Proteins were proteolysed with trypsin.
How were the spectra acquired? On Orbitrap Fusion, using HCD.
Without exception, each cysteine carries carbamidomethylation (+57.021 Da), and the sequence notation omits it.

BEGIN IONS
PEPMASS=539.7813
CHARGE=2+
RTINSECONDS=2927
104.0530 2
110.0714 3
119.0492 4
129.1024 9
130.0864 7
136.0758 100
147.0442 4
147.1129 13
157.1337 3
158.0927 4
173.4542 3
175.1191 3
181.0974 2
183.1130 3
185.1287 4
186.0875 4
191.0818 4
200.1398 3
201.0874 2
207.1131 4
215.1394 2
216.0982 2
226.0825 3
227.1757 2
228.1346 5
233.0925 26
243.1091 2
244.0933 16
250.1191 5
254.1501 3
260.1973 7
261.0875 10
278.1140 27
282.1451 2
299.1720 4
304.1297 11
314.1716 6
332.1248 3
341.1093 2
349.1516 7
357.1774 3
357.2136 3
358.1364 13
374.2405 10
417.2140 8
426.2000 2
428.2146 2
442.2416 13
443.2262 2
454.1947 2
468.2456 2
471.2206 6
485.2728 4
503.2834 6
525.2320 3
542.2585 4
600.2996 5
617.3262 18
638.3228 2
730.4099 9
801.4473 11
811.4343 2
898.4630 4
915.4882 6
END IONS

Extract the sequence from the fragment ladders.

For precursor m/z 539.7813 and charge 2+: neutral mass 1077.548 Da.

Reading from the C-terminal end, the y series starts at water plus a proton (19.018):
y1 147.1129: +128.0951 = K
y2 260.1973: +113.0844 = L/I
y3 374.2405: +114.0432 = N
y4 503.2834: +129.0429 = E
y5 617.3262: +114.0428 = N
y6 730.4099: +113.0837 = L/I
y7 801.4473: +71.0374 = A
y8 915.4882: +114.0409 = N
Difference between MH+ and the last y ion: 163.07 = Y

In the b series, reading runs from the N-terminus and begins at a proton (1.007):
b2 278.1140: +277.1067 = a gap consistent with N + Y
b3 349.1516: +71.0376 = A

Peptide: YNALNENIK | calculated mass: 1077.545 Da. The steps do not tell L from I, so the letters chosen there are not shown by the ladders.

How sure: 99%
Explained peaks:
y1	147.1129
y2	260.1973
y3	374.2405
y4	503.2834
y5	617.3262
y6	730.4099
y7	801.4473
y8	915.4882
b2	278.1140
b3	349.1516
y1-H2O	129.1024
y1-NH3	130.0864
y3-NH3	357.2136
y4-H2O	485.2728
y5-NH3	600.2996
y8-NH3	898.4630
b2-NH3	261.0875
b3-NH3	332.1248
a2	250.1191
internal AL-CO	157.1337
internal NA-CO	158.0927
internal AL	185.1287
internal NA	186.0875
internal LN-CO	200.1398
internal NE-CO	216.0982
internal NE-H2O	226.0825
internal LN	228.1346
internal NE	244.0933
internal NAL	299.1720
internal LNE	357.1774
internal NEN	358.1364
internal ALNE	428.2146
internal LNEN	471.2206
imm(Y)	136.0758